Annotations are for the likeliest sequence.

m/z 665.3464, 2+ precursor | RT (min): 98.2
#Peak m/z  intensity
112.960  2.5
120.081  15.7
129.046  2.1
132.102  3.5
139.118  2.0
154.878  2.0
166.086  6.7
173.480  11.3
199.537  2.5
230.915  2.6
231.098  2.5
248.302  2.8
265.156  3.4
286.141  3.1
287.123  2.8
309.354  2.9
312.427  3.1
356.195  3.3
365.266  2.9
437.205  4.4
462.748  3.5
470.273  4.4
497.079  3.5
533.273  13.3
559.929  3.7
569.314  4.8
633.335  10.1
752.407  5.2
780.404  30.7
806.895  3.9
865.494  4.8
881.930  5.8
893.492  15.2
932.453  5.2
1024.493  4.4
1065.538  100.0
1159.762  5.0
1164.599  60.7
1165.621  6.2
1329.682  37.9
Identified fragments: {"1065.538": "b9+", "1164.599": "b10+", "1329.682": "precursor+", "780.404": "b6+", "120.081": "Imm-F", "893.492": "b7+", "533.273": "b9++", "633.335": "b5+", "166.086": "y1+", "752.407": "a6+", "865.494": "a7+", "437.205": "y4+", "470.273": "b4+", "265.156": "y2+", "286.141": "internal-IGD"}
Potential peptides:
#1 RLAEYFIGDVF	0.99
Mods: none | Formula: C64H92N14O17 | Calculated mass: 1328.6765 Da | Error: +1.3 ppm | Explained intensity: 77% | Backbone bonds with an ion: 6 of 10 | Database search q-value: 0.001 | Protein: Exportin-6 (XPO6, Q96QU8) | Taxon: Homo sapiens | Measured neutral mass: 1328.678 Da

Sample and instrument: Derived from Homo sapiens. The sample: run type: fraction series; strain: SK-N-MC expressing HLA-A*02:01; material: cells; health: Ewing sarcoma; treatment: untreated; extract: HLA class I peptides (bb7.2 immunoprecipitation); fraction: 2. Peptides analyzed as is, no protease digest. What were the spectra measured on? Orbitrap Fusion.